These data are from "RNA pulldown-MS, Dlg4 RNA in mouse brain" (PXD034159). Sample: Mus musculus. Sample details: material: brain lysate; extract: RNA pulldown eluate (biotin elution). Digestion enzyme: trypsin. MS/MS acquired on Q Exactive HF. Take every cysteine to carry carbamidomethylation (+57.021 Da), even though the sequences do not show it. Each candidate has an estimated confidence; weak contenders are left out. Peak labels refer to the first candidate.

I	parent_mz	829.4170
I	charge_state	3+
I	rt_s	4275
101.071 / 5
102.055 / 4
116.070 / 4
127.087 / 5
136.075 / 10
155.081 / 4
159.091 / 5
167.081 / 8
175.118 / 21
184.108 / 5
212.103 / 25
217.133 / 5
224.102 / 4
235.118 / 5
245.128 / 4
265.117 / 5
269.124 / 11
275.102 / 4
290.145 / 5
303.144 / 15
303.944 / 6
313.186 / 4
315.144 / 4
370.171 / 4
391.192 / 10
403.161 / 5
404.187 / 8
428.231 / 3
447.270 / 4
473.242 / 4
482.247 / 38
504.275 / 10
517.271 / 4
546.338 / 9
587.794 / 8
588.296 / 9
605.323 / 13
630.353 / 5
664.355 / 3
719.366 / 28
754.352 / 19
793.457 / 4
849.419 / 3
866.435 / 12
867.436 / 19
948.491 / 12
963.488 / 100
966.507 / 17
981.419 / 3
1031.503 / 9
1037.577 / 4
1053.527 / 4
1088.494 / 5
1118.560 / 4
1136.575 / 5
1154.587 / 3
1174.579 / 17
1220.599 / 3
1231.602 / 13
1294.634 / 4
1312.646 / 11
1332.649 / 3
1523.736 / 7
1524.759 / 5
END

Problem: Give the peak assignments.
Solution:
175.12: y1 +R
290.15: y2 +D
391.19: y3 +T
504.28: y4 +L
605.32: y5 +T
719.37: y6 +N
866.44: y7 +F
963.49: y8 +P
482.25: y8++
1174.58: y10 +PN
587.79: y10++
1231.60: y11 +G
1332.65: y12 +T
754.35: b6
867.44: b7 +I
966.51: b8 +V
1053.53: b9 +S
1154.59: b10 +T
1312.65: b12 +TG
1523.74: b14 +PN
588.30: y5-NH3
473.24: y8-H2O++
275.10: b2-H2O
403.16: b3-H2O
849.42: b7-H2O
948.49: b8-H2O
1136.58: b10-H2O
1294.63: b12-H2O
102.06: a1
265.12: a2
127.09: int GP-CO
155.08: int GP
184.11: int PN-CO
212.10: int PN
217.13: int PF-CO
235.12: int PH
245.13: int PF
269.12: int GPN
370.17: int TGPN
447.27: int PHVI
546.34: int PHVIV
101.07: immonium Q
136.08: immonium Y

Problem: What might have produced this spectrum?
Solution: EYQPHVIVSTTGPNPFNTLTDR
P(correct): 99%

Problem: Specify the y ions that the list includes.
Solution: y1, y2, y3, y4, y5, y6, y7, y8, y10, y11 and y12.

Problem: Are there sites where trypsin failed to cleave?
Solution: None present.

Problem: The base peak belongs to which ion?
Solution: m/z 963.488: y8, the last 8 residues (PFNTLTDR), charge 1+.